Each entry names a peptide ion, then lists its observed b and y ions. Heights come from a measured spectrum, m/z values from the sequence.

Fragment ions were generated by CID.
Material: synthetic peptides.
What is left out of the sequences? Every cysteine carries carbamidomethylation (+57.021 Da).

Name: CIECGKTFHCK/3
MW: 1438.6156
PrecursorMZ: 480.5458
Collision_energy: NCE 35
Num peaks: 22
222.605 12 y3^2+
274.122 144 b2
296.139 12 y4^2+
307.143 96 y2
346.663 84 y5^2+
374.659 24 b6^2+
403.165 48 b3
410.710 12 y6^2+
425.183 24 b7^2+
439.221 120 y7^2+
444.202 241 y3
519.236 205 y8^2+
563.195 24 b4
567.247 84 b9^2+
583.758 999 y9^2+
591.271 96 y4
620.217 24 b5
640.300 205 y10^2+
647.262 205 b10^2+
692.318 108 y5
748.312 24 b6
877.435 12 y7

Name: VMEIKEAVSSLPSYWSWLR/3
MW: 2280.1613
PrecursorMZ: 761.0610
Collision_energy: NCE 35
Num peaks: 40
288.203 30 y2
360.159 30 b3
374.200 10 y5^2+
401.212 10 b7^2+
450.747 30 b8^2+
473.243 40 b4
474.282 90 y3
494.263 20 b9^2+
499.248 20 y7^2+
537.779 70 b10^2+
547.775 759 y8^2+
561.314 110 y4
594.321 270 b11^2+
601.338 50 b5
604.317 60 y9^2+
642.847 10 b12^2+
647.833 40 y10^2+
686.363 80 b13^2+
691.349 110 y11^2+
730.380 70 b6
740.883 130 y12^2+
747.394 200 y5
767.895 10 b14^2+
776.401 20 y13^2+
801.417 50 b7
840.923 40 y14^2+
860.934 110 b15^2+
900.486 90 b8
904.970 140 y15^2+
910.457 90 y6
961.512 40 y16^2+
987.518 40 b9
997.489 130 y7
1026.033 30 y17^2+
1054.032 40 b18^2+
1074.550 100 b10
1091.554 20 y18^2+
1094.542 999 y8
1187.634 240 b11
1207.626 10 y9

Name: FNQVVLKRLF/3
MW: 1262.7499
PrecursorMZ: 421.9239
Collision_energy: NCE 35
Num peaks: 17
166.086 20 y1
262.119 120 b2
282.187 20 y4^2+
338.729 90 y5^2+
388.263 110 y6^2+
390.177 20 b3
435.271 30 y3
437.797 180 y7^2+
489.246 20 b4
493.301 380 b8^2+
501.827 719 y8^2+
549.843 470 b9^2+
558.848 999 y9^2+
563.366 40 y4
588.314 10 b5
676.450 40 y5
775.519 30 y6